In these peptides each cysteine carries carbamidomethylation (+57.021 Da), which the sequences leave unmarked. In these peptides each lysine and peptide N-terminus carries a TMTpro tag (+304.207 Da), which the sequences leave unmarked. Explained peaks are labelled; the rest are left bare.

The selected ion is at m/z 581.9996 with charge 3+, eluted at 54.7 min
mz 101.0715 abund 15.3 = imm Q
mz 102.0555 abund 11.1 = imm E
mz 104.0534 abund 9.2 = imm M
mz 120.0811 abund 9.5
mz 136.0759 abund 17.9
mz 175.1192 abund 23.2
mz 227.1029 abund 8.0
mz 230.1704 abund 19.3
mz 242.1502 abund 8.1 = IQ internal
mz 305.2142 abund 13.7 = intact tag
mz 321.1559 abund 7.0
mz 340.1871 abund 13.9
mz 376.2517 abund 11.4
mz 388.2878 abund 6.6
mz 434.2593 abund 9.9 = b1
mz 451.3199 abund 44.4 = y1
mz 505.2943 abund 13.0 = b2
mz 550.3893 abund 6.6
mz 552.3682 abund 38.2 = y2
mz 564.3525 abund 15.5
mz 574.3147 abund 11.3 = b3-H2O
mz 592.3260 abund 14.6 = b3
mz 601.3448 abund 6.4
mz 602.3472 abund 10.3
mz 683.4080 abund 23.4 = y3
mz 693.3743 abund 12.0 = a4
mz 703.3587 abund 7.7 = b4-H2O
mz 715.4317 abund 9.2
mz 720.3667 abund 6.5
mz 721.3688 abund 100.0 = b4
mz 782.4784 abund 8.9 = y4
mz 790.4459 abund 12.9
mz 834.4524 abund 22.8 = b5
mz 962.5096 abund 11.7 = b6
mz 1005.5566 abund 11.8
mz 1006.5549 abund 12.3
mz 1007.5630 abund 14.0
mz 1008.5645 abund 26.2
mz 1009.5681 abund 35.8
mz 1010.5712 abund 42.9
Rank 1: EASEIQVMTK, 99%
Elemental formula: C63[13C]14H132N14[15N]4O24S
Theoretical neutral mass: 1742.9734 Da
Backbone bonds with an ion: 9 of 9
Neutral mass: 1742.977 Da
Stretches of unproven order: none

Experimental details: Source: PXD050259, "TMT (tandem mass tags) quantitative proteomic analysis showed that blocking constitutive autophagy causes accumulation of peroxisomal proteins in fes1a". The sample is from Arabidopsis thaliana. Conditions of this sample: material: seedlings; medium: MS solid medium. For digestion, trypsin was used. The measurements used Q Exactive HF as the mass spectrometer and HCD for fragmentation.